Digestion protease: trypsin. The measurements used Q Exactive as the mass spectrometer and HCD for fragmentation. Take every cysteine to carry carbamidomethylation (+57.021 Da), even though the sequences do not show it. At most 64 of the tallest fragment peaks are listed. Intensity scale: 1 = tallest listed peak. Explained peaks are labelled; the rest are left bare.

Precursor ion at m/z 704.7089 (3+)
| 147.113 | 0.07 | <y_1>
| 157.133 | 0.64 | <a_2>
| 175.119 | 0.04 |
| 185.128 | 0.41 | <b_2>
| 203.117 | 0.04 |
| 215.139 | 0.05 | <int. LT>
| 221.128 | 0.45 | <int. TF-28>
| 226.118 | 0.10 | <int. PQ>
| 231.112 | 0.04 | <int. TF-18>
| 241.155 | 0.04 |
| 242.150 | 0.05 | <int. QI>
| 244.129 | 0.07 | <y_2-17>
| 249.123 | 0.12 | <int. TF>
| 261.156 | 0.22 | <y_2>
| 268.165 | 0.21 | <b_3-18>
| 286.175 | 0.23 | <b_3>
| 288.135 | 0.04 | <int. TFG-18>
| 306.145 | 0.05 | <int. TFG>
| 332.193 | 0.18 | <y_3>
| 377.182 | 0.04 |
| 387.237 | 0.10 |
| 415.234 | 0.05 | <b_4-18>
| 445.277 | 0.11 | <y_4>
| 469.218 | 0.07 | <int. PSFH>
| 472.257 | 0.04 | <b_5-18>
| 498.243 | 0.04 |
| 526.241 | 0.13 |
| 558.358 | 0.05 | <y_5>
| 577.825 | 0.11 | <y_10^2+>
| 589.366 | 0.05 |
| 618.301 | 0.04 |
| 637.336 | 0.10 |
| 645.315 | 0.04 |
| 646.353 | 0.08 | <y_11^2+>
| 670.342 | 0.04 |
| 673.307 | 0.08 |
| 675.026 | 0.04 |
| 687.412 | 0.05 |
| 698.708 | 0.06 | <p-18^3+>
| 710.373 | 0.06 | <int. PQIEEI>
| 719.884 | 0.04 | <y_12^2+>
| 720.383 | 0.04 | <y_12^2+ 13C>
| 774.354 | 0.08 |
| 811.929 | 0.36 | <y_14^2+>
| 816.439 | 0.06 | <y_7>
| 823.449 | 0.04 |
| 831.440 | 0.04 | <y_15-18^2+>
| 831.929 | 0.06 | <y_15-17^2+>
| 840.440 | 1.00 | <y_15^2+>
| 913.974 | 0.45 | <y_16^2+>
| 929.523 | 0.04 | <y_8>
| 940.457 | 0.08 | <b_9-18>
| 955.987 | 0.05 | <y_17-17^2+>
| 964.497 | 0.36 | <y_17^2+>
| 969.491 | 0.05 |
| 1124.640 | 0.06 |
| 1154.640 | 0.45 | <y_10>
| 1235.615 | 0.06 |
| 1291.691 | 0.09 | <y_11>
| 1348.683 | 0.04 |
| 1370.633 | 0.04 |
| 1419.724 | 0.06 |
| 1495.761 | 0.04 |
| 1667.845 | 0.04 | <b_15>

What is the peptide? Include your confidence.
ALTFGPSFHPQIEEILANK [very strong]